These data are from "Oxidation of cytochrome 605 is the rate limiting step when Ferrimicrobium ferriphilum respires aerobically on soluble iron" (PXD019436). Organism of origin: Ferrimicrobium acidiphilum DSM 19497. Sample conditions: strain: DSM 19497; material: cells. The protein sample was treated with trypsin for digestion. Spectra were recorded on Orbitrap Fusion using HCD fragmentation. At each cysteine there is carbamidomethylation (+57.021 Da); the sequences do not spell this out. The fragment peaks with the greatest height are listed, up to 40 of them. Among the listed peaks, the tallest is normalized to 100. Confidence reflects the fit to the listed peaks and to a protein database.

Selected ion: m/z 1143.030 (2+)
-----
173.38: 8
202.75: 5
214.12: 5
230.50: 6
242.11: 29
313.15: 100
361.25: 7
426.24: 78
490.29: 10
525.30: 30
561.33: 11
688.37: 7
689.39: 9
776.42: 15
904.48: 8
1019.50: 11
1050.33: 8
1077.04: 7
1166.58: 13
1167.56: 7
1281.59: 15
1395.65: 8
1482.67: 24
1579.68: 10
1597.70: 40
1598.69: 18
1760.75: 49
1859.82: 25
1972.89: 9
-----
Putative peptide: (+27.99)-NVAIVYDSNDFDQSQAETLK
Confidence in the match: 85%
Also possible: something unlisted [15%]
Calculated monoisotopic mass: 2284.0495 Da; Intensity explained: 90%; Protein: Leucine-specific-binding protein (livK, A0A0D8FQH3); Position in protein: 187-206; Observed mass: 2284.045 Da; Order not fixed by the main ion series: N1-V2, T18-K20
Assigned peaks:
313.15: b3
426.24: b4
1760.75: y15
1597.70: y14
525.30: b5
242.11: b2
1859.82: y16
1482.67: y13
1281.59: y11
776.42: y7
1166.58: y10
561.33: y5
1019.50: y9
490.29: y4
1579.68: b14-NH3
689.39: y6
1972.89: y17
904.48: y8
1395.65: y12
361.25: y3
688.37: b6
214.12: a2